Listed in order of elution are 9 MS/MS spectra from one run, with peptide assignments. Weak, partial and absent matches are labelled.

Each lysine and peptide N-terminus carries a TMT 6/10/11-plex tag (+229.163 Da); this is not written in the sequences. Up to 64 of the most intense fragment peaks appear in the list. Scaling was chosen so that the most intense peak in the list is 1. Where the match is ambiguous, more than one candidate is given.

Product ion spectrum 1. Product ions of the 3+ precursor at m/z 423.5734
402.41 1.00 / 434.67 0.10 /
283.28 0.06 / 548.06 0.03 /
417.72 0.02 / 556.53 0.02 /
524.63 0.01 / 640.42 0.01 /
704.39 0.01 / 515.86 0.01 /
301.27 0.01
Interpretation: VM(ox)VEAYRR (90%)
Formula: C52[13C]4H94N15[15N]O15S
Explained intensity: 9%
Taxon: Homo sapiens
Identified fragments: 283.28 y4²⁺, 704.39 b4, 548.06 b7²⁺, 417.72 precursor-H2O³⁺

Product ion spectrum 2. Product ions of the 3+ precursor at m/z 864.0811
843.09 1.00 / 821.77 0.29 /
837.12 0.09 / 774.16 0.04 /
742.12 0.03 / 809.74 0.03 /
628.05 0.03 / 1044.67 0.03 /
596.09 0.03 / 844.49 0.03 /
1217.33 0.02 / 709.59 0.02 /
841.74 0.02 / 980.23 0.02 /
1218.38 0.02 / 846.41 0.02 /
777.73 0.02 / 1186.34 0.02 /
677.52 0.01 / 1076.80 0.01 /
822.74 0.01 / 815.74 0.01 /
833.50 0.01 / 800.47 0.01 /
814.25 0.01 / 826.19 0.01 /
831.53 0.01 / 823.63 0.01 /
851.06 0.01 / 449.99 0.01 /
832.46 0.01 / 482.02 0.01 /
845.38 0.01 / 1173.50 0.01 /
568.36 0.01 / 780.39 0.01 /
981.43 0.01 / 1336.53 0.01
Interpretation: KVM(ox)EYEYEAEM(ox)EETYR (90%)
Formula: C107[13C]8H174N22[15N]2O39S2
Explained intensity: 10%
Taxon: Homo sapiens
Identified fragments: 844.49 y6, 1044.67 y8, 628.05 b6²⁺, 709.59 b7²⁺, 774.16 b8²⁺, 809.74 b9²⁺, 845.38 y6 M+1

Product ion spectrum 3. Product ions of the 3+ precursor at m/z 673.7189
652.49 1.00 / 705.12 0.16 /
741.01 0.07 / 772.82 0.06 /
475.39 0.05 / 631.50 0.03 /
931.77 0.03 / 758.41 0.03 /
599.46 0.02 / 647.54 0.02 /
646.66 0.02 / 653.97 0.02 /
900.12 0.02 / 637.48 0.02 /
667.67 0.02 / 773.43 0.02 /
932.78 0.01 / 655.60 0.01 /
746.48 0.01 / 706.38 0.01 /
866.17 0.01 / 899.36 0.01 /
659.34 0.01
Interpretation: ANEVDRM(ox)VLVGDVK (90%)
Formula: C81[13C]8H153N21[15N]2O27S
Explained intensity: 11%
Identified fragments: 475.39 y2, 647.54 y4, 631.50 y9²⁺, 758.41 b5, 772.82 b12²⁺

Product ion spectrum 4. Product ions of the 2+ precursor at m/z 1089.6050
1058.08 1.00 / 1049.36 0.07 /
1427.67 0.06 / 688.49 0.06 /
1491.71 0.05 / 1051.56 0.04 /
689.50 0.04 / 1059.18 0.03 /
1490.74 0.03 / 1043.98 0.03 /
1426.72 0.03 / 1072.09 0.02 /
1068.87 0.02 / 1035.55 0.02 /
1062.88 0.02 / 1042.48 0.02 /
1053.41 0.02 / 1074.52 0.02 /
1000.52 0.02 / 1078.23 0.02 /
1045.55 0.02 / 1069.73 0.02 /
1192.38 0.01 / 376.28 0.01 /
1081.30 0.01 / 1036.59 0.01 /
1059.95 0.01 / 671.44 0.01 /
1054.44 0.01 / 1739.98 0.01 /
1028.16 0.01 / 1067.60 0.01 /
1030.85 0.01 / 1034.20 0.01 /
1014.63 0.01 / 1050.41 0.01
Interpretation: QLEEELRTM(ox)DQALK (60%) or something else (40%)
Identified fragments: 376.28 y1, 688.49 y4, 1051.56 y7, 1490.74 b10

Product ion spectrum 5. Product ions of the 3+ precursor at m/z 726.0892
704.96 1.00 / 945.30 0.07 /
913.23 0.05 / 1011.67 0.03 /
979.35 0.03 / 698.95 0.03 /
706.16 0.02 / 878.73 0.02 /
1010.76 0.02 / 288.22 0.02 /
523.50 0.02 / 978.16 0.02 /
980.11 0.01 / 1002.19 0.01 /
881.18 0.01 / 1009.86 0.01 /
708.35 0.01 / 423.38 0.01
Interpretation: TM(ox)AVLQIEAEKAELR (90%)
Formula: C89[13C]8H168N22[15N]2O29S
Explained intensity: 5%
Taxon: Homo sapiens
Identified fragments: 945.30 b13²⁺

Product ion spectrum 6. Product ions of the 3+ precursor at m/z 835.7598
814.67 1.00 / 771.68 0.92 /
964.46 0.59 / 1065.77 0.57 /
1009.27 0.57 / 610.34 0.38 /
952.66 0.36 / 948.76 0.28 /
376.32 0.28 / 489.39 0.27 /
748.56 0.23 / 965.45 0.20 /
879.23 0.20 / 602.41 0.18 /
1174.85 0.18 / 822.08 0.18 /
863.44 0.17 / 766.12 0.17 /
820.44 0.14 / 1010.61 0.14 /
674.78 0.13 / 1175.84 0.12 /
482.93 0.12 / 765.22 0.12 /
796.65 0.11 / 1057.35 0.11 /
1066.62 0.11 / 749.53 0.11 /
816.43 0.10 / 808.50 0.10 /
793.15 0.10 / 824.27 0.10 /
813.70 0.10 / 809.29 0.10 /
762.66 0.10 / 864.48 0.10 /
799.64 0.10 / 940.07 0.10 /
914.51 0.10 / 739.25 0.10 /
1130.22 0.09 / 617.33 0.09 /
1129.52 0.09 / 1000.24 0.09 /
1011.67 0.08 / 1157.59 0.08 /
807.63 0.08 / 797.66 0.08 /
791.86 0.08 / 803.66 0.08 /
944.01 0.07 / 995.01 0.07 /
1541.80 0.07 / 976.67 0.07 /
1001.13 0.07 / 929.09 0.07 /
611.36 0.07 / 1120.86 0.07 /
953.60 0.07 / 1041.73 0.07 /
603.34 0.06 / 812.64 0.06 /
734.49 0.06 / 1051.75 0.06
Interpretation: GHGEPQEPGDDFFNM(ox)LIK (99%)
Formula: C106[13C]8H171N25[15N]2O34S
Explained intensity: 60%
Taxon: Homo sapiens
Identified fragments: 376.32 y1, 489.39 y2, 602.41 y3, 749.53 y4, 863.44 y5, 1010.61 y6, 1157.59 y7, 1541.80 y11, 771.68 y11²⁺, 948.76 y14²⁺, 1041.73 y16²⁺, 610.34 b4, 964.46 b7, 482.93 b7²⁺, 617.33 b10²⁺, 674.78 b11²⁺, 748.56 b12²⁺, 822.08 b13²⁺, 879.23 b14²⁺, 952.66 b15²⁺, 1009.27 b16²⁺, 1065.77 b17²⁺, 762.66 y11-H2O²⁺, 603.34 y3 M+1, 611.36 b4 M+1, 864.48 y5 M+1, 965.45 b7 M+1, 1011.67 y6 M+1

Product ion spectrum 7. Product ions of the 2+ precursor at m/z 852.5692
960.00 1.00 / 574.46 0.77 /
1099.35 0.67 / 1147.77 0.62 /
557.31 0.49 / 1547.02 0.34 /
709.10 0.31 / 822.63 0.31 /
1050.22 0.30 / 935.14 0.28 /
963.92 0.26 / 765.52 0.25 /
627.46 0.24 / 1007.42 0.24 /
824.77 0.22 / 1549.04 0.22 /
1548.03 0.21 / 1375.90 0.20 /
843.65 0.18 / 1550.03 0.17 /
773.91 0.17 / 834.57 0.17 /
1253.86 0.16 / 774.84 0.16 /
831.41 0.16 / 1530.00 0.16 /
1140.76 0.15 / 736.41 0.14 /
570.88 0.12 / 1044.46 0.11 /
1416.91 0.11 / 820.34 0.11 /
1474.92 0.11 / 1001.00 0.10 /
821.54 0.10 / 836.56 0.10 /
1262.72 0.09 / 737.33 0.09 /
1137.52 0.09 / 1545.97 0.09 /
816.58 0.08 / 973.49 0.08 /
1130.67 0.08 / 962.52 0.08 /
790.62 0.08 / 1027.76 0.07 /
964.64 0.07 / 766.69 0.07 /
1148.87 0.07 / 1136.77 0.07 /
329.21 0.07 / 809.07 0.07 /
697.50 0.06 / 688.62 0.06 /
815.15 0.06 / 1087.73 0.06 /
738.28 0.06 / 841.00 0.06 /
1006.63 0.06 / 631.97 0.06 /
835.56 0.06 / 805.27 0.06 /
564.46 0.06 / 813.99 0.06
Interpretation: VLDKLLLYLR (99%)
Formula: C76[13C]8H144N16[15N]2O18
Explained intensity: 39%
Taxon: Homo sapiens
Identified fragments: 564.46 y4, 790.62 y6, 1147.77 y7, 574.46 y7²⁺, 1262.72 y8, 631.97 y8²⁺, 1375.90 y9, 688.62 y9²⁺, 329.21 b1, 557.31 b3, 1027.76 b5, 1140.76 b6, 570.88 b6²⁺, 1253.86 b7, 627.46 b7²⁺, 1416.91 b8, 709.10 b8²⁺, 1530.00 b9, 765.52 b9²⁺, 1130.67 y7-NH3, 843.65 precursor-H2O²⁺, 1148.87 y7 M+1

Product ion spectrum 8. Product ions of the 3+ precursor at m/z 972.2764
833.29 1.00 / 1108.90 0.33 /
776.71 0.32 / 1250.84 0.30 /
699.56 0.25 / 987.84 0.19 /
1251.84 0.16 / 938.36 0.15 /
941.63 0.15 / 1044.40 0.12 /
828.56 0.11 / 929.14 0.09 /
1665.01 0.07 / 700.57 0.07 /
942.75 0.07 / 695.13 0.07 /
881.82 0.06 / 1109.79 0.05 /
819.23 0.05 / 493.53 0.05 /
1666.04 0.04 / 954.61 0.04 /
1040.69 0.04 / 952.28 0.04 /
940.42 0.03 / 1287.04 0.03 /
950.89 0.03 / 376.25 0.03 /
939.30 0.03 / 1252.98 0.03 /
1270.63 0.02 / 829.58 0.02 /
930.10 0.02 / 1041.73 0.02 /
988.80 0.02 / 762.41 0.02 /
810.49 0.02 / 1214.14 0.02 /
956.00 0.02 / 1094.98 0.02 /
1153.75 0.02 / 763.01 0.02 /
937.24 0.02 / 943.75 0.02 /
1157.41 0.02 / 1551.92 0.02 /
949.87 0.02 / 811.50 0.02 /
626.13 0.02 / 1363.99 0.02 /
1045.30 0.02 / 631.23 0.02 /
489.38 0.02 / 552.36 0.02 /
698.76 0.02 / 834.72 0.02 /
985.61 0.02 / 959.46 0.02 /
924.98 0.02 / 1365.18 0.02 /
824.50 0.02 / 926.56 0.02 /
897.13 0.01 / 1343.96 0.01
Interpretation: ILGKDFQQYLPLVIEPLIK (99%)
Formula: C132[13C]12H235N26[15N]3O33
Explained intensity: 83%
Taxon: Homo sapiens
Identified fragments: 376.25 y1, 489.38 y2, 699.56 y4, 828.56 y5, 941.63 y6, 1040.69 y7, 1153.75 y8, 1250.84 y9, 1363.99 y10, 1287.04 y18²⁺, 493.53 b5²⁺, 695.13 b8²⁺, 1551.92 b9, 776.71 b9²⁺, 1665.01 b10, 833.29 b10²⁺, 881.82 b11²⁺, 938.36 b12²⁺, 987.84 b13²⁺, 1044.40 b14²⁺, 1108.90 b15²⁺, 1157.41 b16²⁺, 810.49 y5-H2O, 929.14 b12-H2O²⁺, 700.57 y4 M+1, 829.58 y5 M+1, 942.75 y6 M+1, 1041.73 y7 M+1, 1251.84 y9 M+1, 1365.18 y10 M+1, 1666.04 b10 M+1

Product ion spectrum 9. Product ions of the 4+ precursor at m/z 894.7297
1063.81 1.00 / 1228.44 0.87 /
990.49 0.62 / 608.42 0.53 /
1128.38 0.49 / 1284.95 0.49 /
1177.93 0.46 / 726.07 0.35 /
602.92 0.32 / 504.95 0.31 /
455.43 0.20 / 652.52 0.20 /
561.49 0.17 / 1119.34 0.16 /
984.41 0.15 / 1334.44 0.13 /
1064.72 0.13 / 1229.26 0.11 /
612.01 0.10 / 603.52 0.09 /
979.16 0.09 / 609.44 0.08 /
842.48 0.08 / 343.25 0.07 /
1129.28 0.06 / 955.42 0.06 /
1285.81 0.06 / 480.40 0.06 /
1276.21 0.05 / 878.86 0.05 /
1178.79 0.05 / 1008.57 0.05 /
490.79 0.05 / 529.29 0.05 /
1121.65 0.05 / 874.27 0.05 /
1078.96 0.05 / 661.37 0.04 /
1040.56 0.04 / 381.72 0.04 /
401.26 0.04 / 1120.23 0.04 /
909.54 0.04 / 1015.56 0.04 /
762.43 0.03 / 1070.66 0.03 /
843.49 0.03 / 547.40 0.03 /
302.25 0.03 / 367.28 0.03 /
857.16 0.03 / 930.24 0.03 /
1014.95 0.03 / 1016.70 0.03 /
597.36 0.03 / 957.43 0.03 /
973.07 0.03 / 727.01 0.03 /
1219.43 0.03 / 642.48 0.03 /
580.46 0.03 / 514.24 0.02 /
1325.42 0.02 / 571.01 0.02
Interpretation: HLQPGM(ox)VLTVEPGIYFIDHLLDEALADPAR (99%)
Formula: C160[13C]4H256N39[15N]O47S
Explained intensity: 79%
Taxon: Homo sapiens
Identified fragments: 343.25 y3, 529.29 y5, 642.48 y6, 842.48 y8, 957.43 y9, 1070.66 y10, 930.24 y16²⁺, 1063.81 y19²⁺, 1128.38 y20²⁺, 1177.93 y21²⁺, 1228.44 y22²⁺, 1284.95 y23²⁺, 1334.44 y24²⁺, 367.28 b1, 480.40 b2, 608.42 b3, 762.43 b5, 381.72 b5²⁺, 909.54 b6, 455.43 b6²⁺, 1008.57 b7, 504.95 b7²⁺, 1121.65 b8, 561.49 b8²⁺, 612.01 b9²⁺, 726.07 b11²⁺, 979.16 b24³⁺, 1119.34 y20-H2O²⁺, 984.41 y27-H2O³⁺, 580.46 a3, 990.49 y27³⁺ or b7-H2O, 609.44 b3 M+1, 843.49 y8 M+1

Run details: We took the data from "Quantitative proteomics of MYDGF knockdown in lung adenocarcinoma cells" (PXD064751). The sample comes from Homo sapiens. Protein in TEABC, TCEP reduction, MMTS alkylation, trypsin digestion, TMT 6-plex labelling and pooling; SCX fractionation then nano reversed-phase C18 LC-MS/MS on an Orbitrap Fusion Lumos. Digest: trypsin. Fragmentation by CID; spectra measured on Orbitrap Fusion Lumos. Fragments were measured at unit resolution, so match them within 0.5 m/z.